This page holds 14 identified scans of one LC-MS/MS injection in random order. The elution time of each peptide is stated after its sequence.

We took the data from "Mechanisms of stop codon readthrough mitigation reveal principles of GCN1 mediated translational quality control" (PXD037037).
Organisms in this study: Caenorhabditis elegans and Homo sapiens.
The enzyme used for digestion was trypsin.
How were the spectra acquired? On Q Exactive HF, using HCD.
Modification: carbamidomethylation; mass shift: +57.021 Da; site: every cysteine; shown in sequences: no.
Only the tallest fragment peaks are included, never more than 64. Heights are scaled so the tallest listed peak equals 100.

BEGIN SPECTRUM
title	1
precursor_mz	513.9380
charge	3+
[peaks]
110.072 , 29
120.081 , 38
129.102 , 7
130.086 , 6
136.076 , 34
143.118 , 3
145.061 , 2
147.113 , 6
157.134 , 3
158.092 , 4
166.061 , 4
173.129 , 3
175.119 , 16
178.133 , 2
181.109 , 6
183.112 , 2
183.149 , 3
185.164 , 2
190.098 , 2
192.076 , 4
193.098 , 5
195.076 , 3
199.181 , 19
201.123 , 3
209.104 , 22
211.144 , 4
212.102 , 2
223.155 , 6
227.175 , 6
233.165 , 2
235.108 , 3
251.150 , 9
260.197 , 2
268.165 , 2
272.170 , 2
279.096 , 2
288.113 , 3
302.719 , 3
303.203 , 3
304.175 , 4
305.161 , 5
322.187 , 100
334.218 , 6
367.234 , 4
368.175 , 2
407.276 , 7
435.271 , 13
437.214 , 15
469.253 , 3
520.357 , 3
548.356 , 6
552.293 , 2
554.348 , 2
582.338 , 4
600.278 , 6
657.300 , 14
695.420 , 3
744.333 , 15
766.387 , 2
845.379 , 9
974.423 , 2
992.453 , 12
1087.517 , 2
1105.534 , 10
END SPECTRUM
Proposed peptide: ILAHLFTSGYDFR - 99%
Assigned peaks:
H immonium: 110.072
F immonium: 120.081
Y immonium: 136.076
internal-SG: 145.061
y1-NH3: 158.092
y1: 175.119
internal-AH-CO: 181.109
a2: 199.181
internal-AH: 209.104
internal-HL-CO: 223.155
b2: 227.175
internal-HL: 251.150
internal-YD: 279.096
y2-H2O: 304.175
y2-NH3: 305.161
y2: 322.187
a4: 407.276
b4: 435.271
y3: 437.214
internal-AHLF: 469.253
a5: 520.357
b5: 548.356
b10²⁺: 552.293
y4: 600.278
y5: 657.300
b6: 695.420
y6: 744.333
y7: 845.379
y8: 992.453
y9-H2O: 1087.517
y9: 1105.534
Elution time: 123.9 minutes

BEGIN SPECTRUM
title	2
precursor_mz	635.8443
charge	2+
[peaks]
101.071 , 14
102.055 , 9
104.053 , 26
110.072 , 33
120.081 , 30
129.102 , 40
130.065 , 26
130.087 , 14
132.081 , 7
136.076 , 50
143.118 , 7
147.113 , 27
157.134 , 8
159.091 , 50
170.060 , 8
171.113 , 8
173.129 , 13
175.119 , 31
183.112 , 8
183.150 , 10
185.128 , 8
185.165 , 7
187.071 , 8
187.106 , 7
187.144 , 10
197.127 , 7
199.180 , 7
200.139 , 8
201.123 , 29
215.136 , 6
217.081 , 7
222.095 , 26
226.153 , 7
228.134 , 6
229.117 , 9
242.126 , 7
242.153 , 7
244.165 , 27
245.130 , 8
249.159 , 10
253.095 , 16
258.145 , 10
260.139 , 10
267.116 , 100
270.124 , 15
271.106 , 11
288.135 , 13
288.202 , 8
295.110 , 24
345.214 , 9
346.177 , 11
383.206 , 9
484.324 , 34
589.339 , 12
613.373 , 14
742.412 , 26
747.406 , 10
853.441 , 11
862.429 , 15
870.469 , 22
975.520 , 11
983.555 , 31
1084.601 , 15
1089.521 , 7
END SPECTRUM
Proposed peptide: WTLQEEPVLR - 99%
Assigned peaks:
Q immonium: 101.071
E immonium: 102.055
W immonium: 159.091
y1: 175.119
a2: 260.139
b2-H2O: 270.124
b2: 288.135
y2: 288.202
b3-H2O: 383.206
y4: 484.324
y5: 613.373
y6: 742.412
y7-NH3: 853.441
y7: 870.469
y8: 983.555
y9: 1084.601
Elution time: 110.4 minutes

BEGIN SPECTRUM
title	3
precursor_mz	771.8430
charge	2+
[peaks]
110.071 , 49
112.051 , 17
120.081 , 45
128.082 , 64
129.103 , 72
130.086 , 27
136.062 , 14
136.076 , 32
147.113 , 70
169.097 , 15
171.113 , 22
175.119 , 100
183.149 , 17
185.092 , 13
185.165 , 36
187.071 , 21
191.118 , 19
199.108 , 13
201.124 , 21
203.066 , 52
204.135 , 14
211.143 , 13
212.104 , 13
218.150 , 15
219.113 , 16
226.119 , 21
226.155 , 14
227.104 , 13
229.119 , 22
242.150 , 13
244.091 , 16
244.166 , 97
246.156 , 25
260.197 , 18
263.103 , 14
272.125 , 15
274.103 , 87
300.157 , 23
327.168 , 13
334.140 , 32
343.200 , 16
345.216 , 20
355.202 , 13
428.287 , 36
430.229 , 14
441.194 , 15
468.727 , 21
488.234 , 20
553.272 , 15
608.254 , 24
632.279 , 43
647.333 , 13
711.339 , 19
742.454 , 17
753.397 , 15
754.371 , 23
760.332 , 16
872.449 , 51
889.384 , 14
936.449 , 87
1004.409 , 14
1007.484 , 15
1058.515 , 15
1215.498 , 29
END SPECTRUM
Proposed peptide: SDAFDAPQGTAM[Oxidation]STK - 99%
Assigned peaks:
F immonium: 120.081
y1-H2O: 129.103
y1-NH3: 130.086
y1: 147.113
b2: 203.066
b3: 274.103
internal-DAF: 334.140
y9²⁺: 468.727
y5: 553.272
y7-CH4SO: 647.333
y7: 711.339
y9-CH4SO: 872.449
y9: 936.449
y10: 1007.484
y11-CH4SO: 1058.515
Elution time: 46.2 minutes

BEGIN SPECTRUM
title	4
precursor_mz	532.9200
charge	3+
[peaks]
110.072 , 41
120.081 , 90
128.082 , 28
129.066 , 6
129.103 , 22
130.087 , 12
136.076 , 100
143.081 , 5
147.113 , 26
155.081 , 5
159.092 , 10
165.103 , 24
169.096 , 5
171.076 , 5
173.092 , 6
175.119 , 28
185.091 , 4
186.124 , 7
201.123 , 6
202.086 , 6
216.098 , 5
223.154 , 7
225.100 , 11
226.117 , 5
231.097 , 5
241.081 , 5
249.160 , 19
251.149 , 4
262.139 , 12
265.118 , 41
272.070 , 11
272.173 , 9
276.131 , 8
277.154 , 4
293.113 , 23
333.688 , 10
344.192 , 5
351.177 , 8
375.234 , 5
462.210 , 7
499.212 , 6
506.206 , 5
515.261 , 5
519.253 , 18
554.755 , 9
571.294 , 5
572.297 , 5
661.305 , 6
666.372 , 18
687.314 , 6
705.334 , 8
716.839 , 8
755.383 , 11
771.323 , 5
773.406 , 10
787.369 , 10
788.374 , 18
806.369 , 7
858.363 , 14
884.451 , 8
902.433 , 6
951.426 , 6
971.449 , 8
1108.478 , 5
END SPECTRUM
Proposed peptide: FQNVHISHQDEDK - 99%
Assigned peaks:
H immonium: 110.072
F immonium: 120.081
y1-H2O: 129.103
y1-NH3: 130.087
y1: 147.113
y2: 262.139
b2: 276.131
internal-NVH: 351.177
y4: 506.206
y9²⁺: 554.755
y11²⁺: 661.305
y12-NH3²⁺: 716.839
y6: 771.323
y7: 858.363
y8: 971.449
Elution time: 27.8 minutes

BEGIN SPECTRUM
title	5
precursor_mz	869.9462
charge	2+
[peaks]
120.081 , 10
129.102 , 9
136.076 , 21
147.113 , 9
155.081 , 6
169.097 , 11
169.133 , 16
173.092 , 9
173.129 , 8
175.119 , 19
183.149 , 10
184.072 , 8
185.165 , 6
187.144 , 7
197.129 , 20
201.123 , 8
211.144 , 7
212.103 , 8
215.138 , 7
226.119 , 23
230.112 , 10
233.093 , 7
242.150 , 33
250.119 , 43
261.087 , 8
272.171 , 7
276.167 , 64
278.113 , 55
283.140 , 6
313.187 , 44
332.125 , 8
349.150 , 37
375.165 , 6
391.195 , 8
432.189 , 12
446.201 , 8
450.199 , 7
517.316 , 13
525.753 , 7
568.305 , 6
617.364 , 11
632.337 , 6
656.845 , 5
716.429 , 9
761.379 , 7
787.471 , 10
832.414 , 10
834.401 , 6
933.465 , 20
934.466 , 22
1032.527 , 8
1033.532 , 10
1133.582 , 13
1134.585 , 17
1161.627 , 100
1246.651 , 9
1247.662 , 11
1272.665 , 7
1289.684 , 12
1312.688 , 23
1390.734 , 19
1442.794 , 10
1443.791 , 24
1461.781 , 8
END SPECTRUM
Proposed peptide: NYATQPNYAVLIDTR - 99%
Assigned peaks:
Y immonium: 136.076
internal-AT-H2O: 155.081
internal-AT: 173.092
y1: 175.119
internal-PN: 212.103
internal-QP: 226.119
internal-TQ: 230.112
a2: 250.119
b2-NH3: 261.087
y2: 276.167
b2: 278.113
b3-NH3: 332.125
b3: 349.150
internal-PNY: 375.165
y3: 391.195
b4-H2O: 432.189
internal-PNYA: 446.201
b4: 450.199
y5: 617.364
y6: 716.429
y7: 787.471
y10: 1161.627
y11-NH3: 1272.665
y11: 1289.684
y12: 1390.734
y13: 1461.781
Elution time: 115.3 minutes

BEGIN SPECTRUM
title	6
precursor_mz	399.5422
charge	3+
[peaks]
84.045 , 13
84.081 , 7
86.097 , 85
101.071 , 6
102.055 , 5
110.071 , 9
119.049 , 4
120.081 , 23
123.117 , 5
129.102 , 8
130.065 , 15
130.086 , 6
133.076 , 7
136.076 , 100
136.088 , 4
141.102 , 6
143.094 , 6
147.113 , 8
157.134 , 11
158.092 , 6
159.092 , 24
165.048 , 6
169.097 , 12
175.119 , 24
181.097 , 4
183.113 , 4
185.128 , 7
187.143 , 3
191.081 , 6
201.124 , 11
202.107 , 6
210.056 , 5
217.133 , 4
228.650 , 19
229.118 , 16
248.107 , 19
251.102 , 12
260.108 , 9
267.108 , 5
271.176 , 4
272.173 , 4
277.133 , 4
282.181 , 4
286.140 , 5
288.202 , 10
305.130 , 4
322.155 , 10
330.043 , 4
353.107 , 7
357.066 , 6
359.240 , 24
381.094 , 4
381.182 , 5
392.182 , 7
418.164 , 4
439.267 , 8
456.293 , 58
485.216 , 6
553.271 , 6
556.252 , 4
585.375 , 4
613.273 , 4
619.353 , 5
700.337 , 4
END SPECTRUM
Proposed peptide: LDYWYPAIR - 99%
Assigned peaks:
L/I immonium: 86.097
Y immonium: 136.076
internal-PA-CO: 141.102
internal-AI-CO: 157.134
y1-NH3: 158.092
W immonium: 159.092
internal-PA: 169.097
y1: 175.119
internal-AI: 185.128
a2: 201.124
y4²⁺: 228.650
b2: 229.118
y2-NH3: 271.176
internal-PAI: 282.181
y2: 288.202
y3: 359.240
b3: 392.182
y4-NH3: 439.267
y4: 456.293
y5: 619.353
Elution time: 125.2 minutes

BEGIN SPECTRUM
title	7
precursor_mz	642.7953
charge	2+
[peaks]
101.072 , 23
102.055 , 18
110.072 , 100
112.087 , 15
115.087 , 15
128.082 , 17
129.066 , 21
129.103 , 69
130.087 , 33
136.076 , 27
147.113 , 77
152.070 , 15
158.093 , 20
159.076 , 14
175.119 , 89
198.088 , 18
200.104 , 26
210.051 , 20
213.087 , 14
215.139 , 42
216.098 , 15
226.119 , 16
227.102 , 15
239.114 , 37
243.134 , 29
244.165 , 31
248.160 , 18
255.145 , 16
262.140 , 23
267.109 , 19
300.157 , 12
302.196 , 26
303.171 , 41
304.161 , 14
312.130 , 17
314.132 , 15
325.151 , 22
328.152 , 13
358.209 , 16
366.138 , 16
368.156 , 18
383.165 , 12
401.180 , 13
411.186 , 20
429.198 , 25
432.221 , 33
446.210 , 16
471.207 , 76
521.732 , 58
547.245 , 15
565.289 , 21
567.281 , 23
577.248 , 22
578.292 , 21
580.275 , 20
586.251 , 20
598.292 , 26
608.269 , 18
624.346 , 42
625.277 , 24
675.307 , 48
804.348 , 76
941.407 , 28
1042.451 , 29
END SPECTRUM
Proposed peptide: IETHEQDEQR - 99%
Assigned peaks:
Q immonium: 101.072
E immonium: 102.055
H immonium: 110.072
R-NH3 immonium: 112.087
y1-NH3: 158.093
y1: 175.119
a2: 215.139
b2: 243.134
internal-ETH: 368.156
y3: 432.221
y7²⁺: 471.207
y8²⁺: 521.732
y4: 547.245
y9-H2O²⁺: 577.248
y9²⁺: 586.251
y5: 675.307
y6: 804.348
y7: 941.407
y8: 1042.451
Elution time: 10.6 minutes

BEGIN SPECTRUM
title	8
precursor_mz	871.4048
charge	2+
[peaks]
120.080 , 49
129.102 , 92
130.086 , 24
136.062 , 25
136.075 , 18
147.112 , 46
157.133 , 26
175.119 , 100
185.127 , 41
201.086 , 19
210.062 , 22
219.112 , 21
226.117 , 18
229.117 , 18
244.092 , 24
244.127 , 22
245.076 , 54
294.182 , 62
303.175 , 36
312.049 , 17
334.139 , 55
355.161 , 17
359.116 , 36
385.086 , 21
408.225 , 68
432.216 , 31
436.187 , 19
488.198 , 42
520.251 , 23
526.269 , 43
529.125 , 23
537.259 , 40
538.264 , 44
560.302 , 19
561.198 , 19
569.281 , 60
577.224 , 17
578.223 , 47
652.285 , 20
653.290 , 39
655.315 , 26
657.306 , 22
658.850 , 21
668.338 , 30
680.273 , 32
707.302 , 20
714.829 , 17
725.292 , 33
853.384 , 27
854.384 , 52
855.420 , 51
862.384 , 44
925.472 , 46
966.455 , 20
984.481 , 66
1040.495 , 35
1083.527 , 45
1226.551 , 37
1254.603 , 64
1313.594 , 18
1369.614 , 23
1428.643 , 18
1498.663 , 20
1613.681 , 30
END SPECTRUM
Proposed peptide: KDEDGNVESIEHVDR - 99%
Assigned peaks:
y1: 175.119
b2-H2O: 226.117
b2: 244.127
b3-H2O: 355.161
b4: 488.198
y4: 526.269
y5: 655.315
y7: 855.420
prec-H2O²⁺: 862.384
y8-H2O: 966.455
y8: 984.481
y9: 1083.527
y11: 1254.603
y12: 1369.614
y13: 1498.663
y14: 1613.681
Elution time: 42.8 minutes

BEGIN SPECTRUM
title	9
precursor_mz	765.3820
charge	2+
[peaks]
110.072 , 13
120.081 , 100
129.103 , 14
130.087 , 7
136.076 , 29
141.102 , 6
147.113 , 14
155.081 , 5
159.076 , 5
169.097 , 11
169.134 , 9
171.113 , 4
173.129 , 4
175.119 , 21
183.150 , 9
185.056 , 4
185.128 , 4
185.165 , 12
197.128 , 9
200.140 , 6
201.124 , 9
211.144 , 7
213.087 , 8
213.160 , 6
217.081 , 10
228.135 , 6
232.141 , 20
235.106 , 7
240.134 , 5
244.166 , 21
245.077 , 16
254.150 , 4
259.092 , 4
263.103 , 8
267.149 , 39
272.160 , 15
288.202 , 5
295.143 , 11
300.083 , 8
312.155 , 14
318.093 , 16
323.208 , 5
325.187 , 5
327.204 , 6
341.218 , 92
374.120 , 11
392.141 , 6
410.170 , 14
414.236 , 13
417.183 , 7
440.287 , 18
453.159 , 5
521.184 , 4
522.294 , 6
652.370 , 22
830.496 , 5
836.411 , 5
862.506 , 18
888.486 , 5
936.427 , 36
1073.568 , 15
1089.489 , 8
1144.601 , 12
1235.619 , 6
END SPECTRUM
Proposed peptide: FFDEEPIPDVPPK - 99%
Assigned peaks:
F immonium: 120.081
y1-H2O: 129.103
y1-NH3: 130.087
y1: 147.113
internal-VP-CO: 169.134
internal-PI-CO: 183.150
internal-VP: 197.128
internal-PI: 211.144
internal-PD: 213.087
internal-DE-CO: 217.081
internal-FD-CO: 235.106
y2: 244.166
internal-DE: 245.077
internal-EE: 259.092
internal-FD: 263.103
a2: 267.149
b2: 295.143
internal-PDV: 312.155
y3-H2O: 323.208
y3: 341.218
internal-DEE: 374.120
b3: 410.170
y4: 440.287
internal-FDEE: 521.184
internal-PIPDV: 522.294
y6: 652.370
y8: 862.506
y11: 1235.619
Elution time: 123.4 minutes

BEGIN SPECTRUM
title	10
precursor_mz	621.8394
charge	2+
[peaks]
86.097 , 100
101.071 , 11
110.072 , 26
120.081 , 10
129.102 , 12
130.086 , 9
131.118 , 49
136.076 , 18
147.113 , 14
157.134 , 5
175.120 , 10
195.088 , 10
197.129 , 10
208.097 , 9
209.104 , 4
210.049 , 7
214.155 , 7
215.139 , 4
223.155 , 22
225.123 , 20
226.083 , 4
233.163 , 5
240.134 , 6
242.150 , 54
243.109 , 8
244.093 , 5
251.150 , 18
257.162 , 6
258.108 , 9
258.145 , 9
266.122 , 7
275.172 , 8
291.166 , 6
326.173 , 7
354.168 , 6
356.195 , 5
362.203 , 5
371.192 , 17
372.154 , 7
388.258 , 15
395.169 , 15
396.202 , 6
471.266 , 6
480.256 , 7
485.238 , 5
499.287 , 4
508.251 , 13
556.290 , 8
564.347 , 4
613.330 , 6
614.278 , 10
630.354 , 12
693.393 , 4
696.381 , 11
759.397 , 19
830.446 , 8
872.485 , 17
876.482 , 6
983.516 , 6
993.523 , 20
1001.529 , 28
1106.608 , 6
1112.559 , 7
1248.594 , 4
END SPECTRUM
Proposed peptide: LQEIENQLQK - 99%
Assigned peaks:
L/I immonium: 86.097
Q immonium: 101.071
y1-H2O: 129.102
y1-NH3: 130.086
y1: 147.113
a2: 214.155
b2-NH3: 225.123
internal-EN-H2O: 226.083
b2: 242.150
internal-NQ: 243.109
internal-EN: 244.093
y2-H2O: 257.162
internal-QE: 258.108
y2-NH3: 258.145
y2: 275.172
b3-NH3: 354.168
internal-NQL: 356.195
b3: 371.192
internal-ENQ: 372.154
y3: 388.258
internal-IENQ: 485.238
y4-NH3: 499.287
y9-H2O²⁺: 556.290
y5: 630.354
y6: 759.397
y7: 872.485
y8-H2O: 983.516
y8: 1001.529
y9-NH3: 1112.559
Likely interfering peptide: HLYHELYLR, charge 2, m/z 622.33; its peaks: y1 175.120, b2 251.150, y4 564.347, y5 693.393, y7 993.523, y8 1106.608
Elution time: 58.3 minutes

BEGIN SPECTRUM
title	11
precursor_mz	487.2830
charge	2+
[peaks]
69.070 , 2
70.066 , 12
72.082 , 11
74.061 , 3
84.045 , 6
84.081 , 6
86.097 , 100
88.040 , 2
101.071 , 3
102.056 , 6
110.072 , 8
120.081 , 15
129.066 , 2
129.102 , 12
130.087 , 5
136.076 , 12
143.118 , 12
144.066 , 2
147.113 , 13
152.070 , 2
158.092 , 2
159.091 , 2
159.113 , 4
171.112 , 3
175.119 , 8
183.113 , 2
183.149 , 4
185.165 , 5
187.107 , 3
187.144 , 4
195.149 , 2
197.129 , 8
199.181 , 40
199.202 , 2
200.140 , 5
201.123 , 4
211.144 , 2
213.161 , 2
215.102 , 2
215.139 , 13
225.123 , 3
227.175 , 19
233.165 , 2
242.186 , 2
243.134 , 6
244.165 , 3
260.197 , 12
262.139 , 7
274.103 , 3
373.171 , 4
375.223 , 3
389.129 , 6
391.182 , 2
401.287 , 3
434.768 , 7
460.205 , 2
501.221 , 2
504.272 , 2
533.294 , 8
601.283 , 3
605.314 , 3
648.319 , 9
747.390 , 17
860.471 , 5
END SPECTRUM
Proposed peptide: ILVDGTDLK - 99%
Assigned peaks:
V immonium: 72.082
T immonium: 74.061
K-NH3 immonium: 84.081
L/I immonium: 86.097
D immonium: 88.040
y1-H2O: 129.102
y1-NH3: 130.087
y1: 147.113
internal-LV-CO: 185.165
internal-VD-CO: 187.107
a2: 199.181
internal-LV: 213.161
internal-VD: 215.102
b2: 227.175
y2-H2O: 242.186
y2: 260.197
internal-DGT: 274.103
internal-VDGT: 373.171
y3: 375.223
internal-DGTD: 389.129
y5: 533.294
y6: 648.319
y7: 747.390
y8: 860.471
Elution time: 77.2 minutes

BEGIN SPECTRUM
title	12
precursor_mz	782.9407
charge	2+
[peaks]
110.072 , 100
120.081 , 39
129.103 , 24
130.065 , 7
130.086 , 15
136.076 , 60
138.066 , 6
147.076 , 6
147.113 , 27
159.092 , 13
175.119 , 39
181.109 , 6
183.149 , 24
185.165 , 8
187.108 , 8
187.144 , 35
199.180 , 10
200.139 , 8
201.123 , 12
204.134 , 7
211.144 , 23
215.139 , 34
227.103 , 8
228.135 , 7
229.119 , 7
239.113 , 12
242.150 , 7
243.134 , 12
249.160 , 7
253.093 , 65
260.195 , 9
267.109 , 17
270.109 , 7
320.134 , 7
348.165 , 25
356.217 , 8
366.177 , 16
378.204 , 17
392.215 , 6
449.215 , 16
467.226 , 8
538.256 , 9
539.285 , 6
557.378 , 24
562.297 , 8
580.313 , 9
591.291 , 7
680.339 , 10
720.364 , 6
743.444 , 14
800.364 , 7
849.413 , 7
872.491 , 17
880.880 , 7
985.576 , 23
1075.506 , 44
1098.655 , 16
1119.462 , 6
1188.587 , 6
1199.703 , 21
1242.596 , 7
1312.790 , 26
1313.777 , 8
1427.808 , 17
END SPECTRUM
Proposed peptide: HDLTLLEADAVLVR - 99%
Assigned peaks:
H immonium: 110.072
y1: 175.119
internal-DL-CO: 201.123
internal-DL: 229.119
internal-LE: 243.134
b2: 253.093
b3-H2O: 348.165
internal-LLE: 356.217
b3: 366.177
b4-H2O: 449.215
b4: 467.226
y5: 557.378
b5-H2O: 562.297
b5: 580.313
y7: 743.444
y8: 872.491
y9: 985.576
y10: 1098.655
y11: 1199.703
y12: 1312.790
y13: 1427.808
Likely interfering peptide: TLYLPEEVSFPDR, charge 2, m/z 783.40; its peaks: b2 215.139, b3 378.204, y6 720.364, y7 849.413, y9 1075.506, y10 1188.587
Elution time: 137.6 minutes

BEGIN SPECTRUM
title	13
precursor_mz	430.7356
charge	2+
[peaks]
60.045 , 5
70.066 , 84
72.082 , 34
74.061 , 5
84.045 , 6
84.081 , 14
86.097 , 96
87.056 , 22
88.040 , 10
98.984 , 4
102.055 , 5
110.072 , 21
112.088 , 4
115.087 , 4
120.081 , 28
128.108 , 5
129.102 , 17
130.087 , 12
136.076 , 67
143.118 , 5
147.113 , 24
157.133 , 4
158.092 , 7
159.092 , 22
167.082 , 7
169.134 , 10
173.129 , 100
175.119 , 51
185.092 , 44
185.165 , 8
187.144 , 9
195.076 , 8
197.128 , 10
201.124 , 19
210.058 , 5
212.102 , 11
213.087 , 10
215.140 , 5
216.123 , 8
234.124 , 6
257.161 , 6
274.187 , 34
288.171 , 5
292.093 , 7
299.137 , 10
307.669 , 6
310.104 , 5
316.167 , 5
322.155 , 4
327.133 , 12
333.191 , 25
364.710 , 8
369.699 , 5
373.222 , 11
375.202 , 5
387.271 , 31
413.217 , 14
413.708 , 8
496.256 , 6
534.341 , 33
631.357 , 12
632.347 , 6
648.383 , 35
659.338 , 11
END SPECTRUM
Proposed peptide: DPNFLVR - 99%
Assigned peaks:
P immonium: 70.066
V immonium: 72.082
L/I immonium: 86.097
N immonium: 87.056
a1: 88.040
R-NH3 immonium: 112.088
F immonium: 120.081
y1-NH3: 158.092
y1: 175.119
a2: 185.092
b2-H2O: 195.076
internal-PN: 212.102
b2: 213.087
y2-NH3: 257.161
y2: 274.187
a3: 299.137
b3-NH3: 310.104
b3: 327.133
y6-NH3²⁺: 364.710
y6²⁺: 373.222
internal-NFL: 375.202
y3: 387.271
y4: 534.341
y5-NH3: 631.357
y5: 648.383
Elution time: 79.1 minutes

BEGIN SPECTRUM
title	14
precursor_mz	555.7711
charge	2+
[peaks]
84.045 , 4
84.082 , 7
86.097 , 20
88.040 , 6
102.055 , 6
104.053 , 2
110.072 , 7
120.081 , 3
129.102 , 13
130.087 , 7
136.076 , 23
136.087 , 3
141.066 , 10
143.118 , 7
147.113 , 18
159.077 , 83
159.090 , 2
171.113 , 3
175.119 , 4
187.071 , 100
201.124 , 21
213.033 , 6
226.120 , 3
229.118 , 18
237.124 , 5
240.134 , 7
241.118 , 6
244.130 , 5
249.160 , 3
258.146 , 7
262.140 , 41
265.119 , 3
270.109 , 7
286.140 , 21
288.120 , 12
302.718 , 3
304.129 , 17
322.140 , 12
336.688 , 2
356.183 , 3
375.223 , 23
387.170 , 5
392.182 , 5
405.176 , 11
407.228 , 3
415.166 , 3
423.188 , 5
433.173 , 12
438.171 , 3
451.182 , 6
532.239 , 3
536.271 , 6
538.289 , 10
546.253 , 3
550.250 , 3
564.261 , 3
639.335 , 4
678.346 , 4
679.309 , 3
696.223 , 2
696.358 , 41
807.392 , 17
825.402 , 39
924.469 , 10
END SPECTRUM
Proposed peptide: DAVEGTYIDK - 99%
Assigned peaks:
E-H2O immonium: 84.045
K-NH3 immonium: 84.082
L/I immonium: 86.097
a1: 88.040
E immonium: 102.055
y1-H2O: 129.102
y1-NH3: 130.087
Y immonium: 136.076
internal-AV-CO: 143.118
y1: 147.113
a2: 159.077
internal-AV: 171.113
b2: 187.071
internal-VE-CO: 201.124
internal-VE: 229.118
internal-TY-CO: 237.124
y2-H2O: 244.130
a3: 258.146
y2: 262.140
internal-TY: 265.119
internal-EGT-H2O: 270.109
b3: 286.140
internal-EGT: 288.120
internal-GTY-H2O: 304.129
internal-GTY: 322.140
y3: 375.223
internal-YID: 392.182
internal-EGTY: 451.182
y4: 538.289
y5: 639.335
y6-H2O: 678.346
y6: 696.358
y7-H2O: 807.392
y7: 825.402
y8: 924.469
Elution time: 51.6 minutes